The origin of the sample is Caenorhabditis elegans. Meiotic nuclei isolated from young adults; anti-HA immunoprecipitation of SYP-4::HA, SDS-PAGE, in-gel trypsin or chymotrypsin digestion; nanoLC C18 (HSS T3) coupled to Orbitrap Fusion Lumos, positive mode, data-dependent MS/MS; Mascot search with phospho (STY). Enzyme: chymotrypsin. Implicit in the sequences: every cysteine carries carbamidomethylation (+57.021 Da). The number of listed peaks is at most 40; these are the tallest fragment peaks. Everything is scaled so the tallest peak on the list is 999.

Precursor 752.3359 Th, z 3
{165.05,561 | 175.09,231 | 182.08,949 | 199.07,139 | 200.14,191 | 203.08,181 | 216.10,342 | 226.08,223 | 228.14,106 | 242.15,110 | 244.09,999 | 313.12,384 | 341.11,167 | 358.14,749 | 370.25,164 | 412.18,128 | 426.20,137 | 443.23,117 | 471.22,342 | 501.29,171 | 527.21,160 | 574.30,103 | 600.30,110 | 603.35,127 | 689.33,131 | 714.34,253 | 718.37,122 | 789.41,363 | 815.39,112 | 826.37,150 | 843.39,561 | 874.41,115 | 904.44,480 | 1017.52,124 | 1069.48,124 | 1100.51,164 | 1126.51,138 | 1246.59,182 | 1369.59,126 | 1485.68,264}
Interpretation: NENIKDEPEGQDGM(+15.99)KGIAMY
Confidence: secure
Other possibilities: none found
Mods: oxidation on M14; Matched intensity: 67%; Bonds covered: 10 of 19; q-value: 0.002; From protein: WD_REPEATS_REGION domain-containing protein (pwp-1, Q9NAQ2); Residues: 88-107; Organism: Caenorhabditis elegans; Order not fixed by the main ion series: N1-E2, K5-D6, P8-E9, Q11-D12, G13-A18
Ions assigned: 175.09 int(AM-CO), 182.08 y1, 200.14 int(NI-CO), 203.08 int(AM), 216.10 a2, 226.08 b2-H2O, 228.14 int(NI), 242.15 int(GIA), 244.09 b2, 313.12 y2, 341.11 b3-NH3, 358.14 b3, 370.25 int(KGIA), 412.18 int(PEGQ), 443.23 a4, 471.22 b4, 527.21 int(PEGQD), 714.34 b6, 815.39 a7, 843.39 b7, 1069.48 b9, 1126.51 b10, 1369.59 b12